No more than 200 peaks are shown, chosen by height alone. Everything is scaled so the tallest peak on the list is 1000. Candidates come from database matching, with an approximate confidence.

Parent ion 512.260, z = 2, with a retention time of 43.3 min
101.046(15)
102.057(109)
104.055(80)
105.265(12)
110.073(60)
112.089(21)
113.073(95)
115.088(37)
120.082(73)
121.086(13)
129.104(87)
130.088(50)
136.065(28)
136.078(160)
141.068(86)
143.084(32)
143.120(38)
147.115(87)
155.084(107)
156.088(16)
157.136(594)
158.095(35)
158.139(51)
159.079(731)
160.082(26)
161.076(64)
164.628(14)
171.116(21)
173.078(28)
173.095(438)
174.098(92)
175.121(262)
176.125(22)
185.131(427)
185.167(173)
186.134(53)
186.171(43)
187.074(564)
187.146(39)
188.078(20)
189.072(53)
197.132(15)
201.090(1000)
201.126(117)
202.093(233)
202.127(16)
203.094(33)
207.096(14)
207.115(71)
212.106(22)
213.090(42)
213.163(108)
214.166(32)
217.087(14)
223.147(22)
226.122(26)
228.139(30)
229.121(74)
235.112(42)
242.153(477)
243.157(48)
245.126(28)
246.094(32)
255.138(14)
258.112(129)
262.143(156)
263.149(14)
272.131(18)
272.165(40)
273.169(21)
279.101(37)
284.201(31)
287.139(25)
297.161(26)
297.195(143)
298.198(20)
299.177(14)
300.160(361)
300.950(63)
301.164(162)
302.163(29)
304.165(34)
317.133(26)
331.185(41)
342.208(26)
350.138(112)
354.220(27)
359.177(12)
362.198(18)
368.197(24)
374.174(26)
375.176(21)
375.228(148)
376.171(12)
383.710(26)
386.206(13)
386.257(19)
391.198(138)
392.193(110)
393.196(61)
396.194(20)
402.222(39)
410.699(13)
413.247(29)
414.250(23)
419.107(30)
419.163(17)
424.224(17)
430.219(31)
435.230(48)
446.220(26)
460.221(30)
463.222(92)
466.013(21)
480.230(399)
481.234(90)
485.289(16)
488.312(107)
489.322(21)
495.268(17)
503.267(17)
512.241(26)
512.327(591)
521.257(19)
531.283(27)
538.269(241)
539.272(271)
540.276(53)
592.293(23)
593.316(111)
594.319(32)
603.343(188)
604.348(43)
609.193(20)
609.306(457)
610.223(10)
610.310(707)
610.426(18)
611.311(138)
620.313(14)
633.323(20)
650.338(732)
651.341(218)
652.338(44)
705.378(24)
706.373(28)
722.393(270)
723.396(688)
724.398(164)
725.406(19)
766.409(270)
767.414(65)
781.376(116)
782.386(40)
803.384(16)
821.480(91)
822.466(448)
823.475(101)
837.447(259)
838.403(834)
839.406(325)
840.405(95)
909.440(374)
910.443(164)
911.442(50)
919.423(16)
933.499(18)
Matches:
1. DAAYDIIDK (prob. 99%)
Modifications: none | Chemical formula: C45H70N10O17 | Calculated monoisotopic mass: 1022.4920 Da | Intensity explained: 16% | Bonds covered: 7 of 8 | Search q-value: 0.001 | Protein match: L-lactate dehydrogenase (lctE, A0A1D2KFU4) | Protein positions: 216-224 | Neutral mass: 1022.505 Da | Residues the ladder does not order: D1-A2
Ions assigned: 129.104 = y1-H2O, 130.088 = y1-NH3, 136.078 = imm Y, 147.115 = y1, 159.079 = a2, 160.082 = a2 isotope, 187.074 = b2, 188.078 = b2 isotope, 258.112 = b3, 262.143 = y2, 263.149 = y2 isotope, 375.228 = y3, 383.710 = y6 2+, 488.312 = y4, 603.343 = y5, 604.348 = y5 isotope, 766.409 = y6, 767.414 = y6 isotope, 837.447 = y7
Probably mixed in: LAGMGISMSR, 2+, precursor 511.77. Ions: 175.121 = y1, 185.131 = b2, 242.153 = b3, 393.196 = y3, 430.219 = b5, 480.230 = y4, 593.316 = y5, 650.338 = y6, 781.376 = y7, 838.403 = y8, 909.440 = y9

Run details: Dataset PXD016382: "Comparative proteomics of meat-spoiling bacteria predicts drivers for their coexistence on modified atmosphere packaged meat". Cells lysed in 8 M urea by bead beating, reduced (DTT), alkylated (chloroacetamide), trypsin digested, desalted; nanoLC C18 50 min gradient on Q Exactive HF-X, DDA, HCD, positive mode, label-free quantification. Conditions of this sample: material: bacterial cells; medium: meat simulation medium; time: exponential growth phase. For digestion, trypsin was used. Data were collected with HCD fragmentation on Q Exactive HF-X.